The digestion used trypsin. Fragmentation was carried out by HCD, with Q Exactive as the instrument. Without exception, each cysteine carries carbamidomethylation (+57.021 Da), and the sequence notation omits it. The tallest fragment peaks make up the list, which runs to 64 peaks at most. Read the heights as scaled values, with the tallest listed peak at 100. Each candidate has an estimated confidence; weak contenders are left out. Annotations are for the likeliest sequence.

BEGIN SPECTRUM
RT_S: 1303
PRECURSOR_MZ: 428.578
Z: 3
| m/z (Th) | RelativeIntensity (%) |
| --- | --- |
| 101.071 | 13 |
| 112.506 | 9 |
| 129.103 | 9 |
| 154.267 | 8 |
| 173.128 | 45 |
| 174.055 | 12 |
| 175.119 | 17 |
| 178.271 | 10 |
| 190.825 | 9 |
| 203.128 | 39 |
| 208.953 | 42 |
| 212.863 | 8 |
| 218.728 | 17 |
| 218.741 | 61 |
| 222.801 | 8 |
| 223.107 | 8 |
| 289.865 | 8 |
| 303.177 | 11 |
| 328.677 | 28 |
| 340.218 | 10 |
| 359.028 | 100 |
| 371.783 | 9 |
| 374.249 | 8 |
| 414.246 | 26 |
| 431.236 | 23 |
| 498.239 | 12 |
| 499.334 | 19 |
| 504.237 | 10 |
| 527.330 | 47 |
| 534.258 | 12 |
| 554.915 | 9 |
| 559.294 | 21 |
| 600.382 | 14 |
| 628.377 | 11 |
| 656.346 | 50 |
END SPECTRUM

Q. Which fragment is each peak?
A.
  101.071 imm Q
  175.119 y1+
  303.177 y2+
  328.677 y5++
  414.246 b4+
  431.236 y3+
  499.334 a5+
  527.330 b5+
  559.294 y4+
  600.382 a6+
  628.377 b6+
  656.346 y5+

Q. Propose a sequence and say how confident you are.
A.
1. RVTGLTPQQQR [firm, 99%]

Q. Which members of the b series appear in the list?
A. b4, b5 and b6.

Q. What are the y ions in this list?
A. y1, y2, y3, y4 and y5.

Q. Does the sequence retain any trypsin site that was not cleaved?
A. Yes; the enzyme missed 1, after R1.

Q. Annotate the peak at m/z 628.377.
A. The peak at m/z 628.377 comes from b6+, that is, the first 6 residues (RVTGLT), charge 1+.